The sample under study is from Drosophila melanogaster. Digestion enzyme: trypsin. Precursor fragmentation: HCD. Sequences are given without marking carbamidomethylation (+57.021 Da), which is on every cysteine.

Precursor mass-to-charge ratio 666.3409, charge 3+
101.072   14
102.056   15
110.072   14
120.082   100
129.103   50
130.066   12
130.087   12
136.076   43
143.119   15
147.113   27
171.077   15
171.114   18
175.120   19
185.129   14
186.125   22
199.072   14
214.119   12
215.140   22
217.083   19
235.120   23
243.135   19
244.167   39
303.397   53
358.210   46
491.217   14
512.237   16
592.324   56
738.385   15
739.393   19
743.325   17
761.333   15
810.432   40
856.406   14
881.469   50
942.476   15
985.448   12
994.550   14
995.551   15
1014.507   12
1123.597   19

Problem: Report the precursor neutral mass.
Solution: Take the m/z, subtract 1.00728, multiply what remains by 3, and you get 1996.001 Da.

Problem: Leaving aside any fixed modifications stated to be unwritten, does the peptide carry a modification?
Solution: No, there is none to report.

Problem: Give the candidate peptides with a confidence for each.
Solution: QSDSETLLELAAFPHPNK - 99%

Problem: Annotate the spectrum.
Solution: 147.113 is y1 +K | 358.210 is y3 +PN | 592.324 is y5 +PH | 739.393 is y6 +F | 810.432 is y7 +A | 881.469 is y8 +A | 994.550 is y9 +L | 1123.597 is y10 +E | 761.333 is b7 | 129.103 is y1-H2O | 130.087 is y1-NH3 | 199.072 is b2-NH3 | 743.325 is b7-H2O | 856.406 is b8-H2O | 985.448 is b9-H2O | 101.072 is a1 | 185.129 is LA internal | 215.140 is TL internal | 217.083 is SE internal | 235.120 is PH internal | 243.135 is LE internal | 102.056 is imm. E | 110.072 is imm. H | 120.082 is imm. F | 995.551 is y9 isotope

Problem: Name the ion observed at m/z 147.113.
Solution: The annotation at m/z 147.113 is y1, which stands for the last residue (K), charge 1+.

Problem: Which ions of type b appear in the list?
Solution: b7.

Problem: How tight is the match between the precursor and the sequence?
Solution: Calc. m/z 666.3373, error +5.4 ppm.

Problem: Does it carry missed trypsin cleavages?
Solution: It has none.